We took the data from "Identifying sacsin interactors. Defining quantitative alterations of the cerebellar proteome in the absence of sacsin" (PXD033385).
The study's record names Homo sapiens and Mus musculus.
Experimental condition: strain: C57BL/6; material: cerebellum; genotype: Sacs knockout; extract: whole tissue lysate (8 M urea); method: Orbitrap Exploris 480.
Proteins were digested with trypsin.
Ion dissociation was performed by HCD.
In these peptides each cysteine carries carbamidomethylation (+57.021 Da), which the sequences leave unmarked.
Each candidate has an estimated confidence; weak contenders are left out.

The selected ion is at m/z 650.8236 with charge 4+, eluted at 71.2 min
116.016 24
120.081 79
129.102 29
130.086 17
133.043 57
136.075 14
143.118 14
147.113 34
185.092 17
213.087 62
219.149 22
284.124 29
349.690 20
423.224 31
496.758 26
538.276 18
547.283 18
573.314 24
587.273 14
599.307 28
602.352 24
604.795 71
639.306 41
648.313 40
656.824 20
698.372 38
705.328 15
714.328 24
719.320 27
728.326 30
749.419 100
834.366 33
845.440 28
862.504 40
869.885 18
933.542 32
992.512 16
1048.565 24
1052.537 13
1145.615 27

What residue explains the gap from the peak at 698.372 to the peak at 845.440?
Gap: 147.068 | Match: phenylalanine (F) | Residue mass: 147.068

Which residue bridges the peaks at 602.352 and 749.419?
Spacing 147.067 -> phenylalanine (F), residue mass 147.068.

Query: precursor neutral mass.
Neutral mass: 2599.265 Da; formula: (m/z − 1.00728) × 4.

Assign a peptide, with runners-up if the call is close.
YRAAHVFFTDSCPDALFNELVK, probable

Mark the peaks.
immonium F 120.081
y1-H2O 129.102
y1-NH3 130.086
immonium C(cam) 133.043
immonium Y 136.075
y1 147.113
internal-PD-CO 185.092
internal-PD 213.087
internal-PDA 284.124
b6 2+ 349.690
b7 2+ 423.224
b8 2+ 496.758
b9-H2O 2+ 538.276
b9 2+ 547.283
y10 2+ 573.314
b5 599.307
y5 602.352
b10 2+ 604.795
b11-H2O 2+ 639.306
b11 2+ 648.313
b6 698.372
b12-H2O 2+ 719.320
b12 2+ 728.326
y6 749.419
b14 2+ 834.366
b7 845.440
y7 862.504
b15 2+ 869.885
y8 933.542
b8 992.512
y9 1048.565
y10 1145.615

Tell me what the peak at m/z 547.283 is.
The ion at m/z 547.283 is b9 2+, corresponding to the first 9 residues (YRAAHVFFT), charge 2+.

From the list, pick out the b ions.
b5, b6, b7, b8, b9, b10, b11, b12, b14 and b15.